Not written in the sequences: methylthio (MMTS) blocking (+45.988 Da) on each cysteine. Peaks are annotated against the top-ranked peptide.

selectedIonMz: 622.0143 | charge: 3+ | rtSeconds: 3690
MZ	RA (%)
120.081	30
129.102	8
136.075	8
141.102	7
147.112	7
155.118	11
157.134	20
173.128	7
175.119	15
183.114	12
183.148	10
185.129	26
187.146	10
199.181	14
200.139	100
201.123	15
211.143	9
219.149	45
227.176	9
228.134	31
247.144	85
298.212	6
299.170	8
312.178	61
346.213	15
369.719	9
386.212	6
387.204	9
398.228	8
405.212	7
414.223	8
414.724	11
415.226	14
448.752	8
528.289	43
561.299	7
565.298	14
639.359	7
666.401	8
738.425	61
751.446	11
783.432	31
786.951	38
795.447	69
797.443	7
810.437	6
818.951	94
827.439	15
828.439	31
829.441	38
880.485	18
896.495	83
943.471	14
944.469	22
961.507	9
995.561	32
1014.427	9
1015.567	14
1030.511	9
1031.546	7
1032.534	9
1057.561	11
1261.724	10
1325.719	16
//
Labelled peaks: {"175.119": "y1", "200.139": "a2", "228.134": "b2", "299.170": "b3", "312.178": "y2", "639.359": "y5", "666.401": "y12(2+)", "783.432": "y14(2+)", "786.951": "y15-CH4SO(2+)", "810.437": "y15-NH3(2+)", "818.951": "y15(2+)"}
Sequence: NIASM(ox)VRPGGLLVIDHR - good
PTMs: oxidation on M5; Chemical formula: C80H138N26O23S; Explained intensity: 29%; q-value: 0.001; Protein match: Glycine N-methyltransferase (Gnmt, P13255); Organism: Rattus norvegicus; Stretches of unproven order: N1-I2, S4-M5, V6-L12, V13-D15
Probable second peptide in the scan: VFVTGPLPAQGR, 2+, precursor 621.35. Ions: b2 247.144, b3 346.213, y5 528.289, y7 738.425, y8 795.447, y9 896.495, y10 995.561

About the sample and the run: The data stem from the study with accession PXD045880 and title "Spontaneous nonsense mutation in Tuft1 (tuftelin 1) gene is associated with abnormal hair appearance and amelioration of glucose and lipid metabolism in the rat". The analysed material came from Rattus norvegicus. The sample: strain: BXH6 recombinant inbred; material: liver; genotype: wild type. Cleavage enzyme: trypsin. The instrument in this experiment was Orbitrap Exploris 480; ions were fragmented by HCD.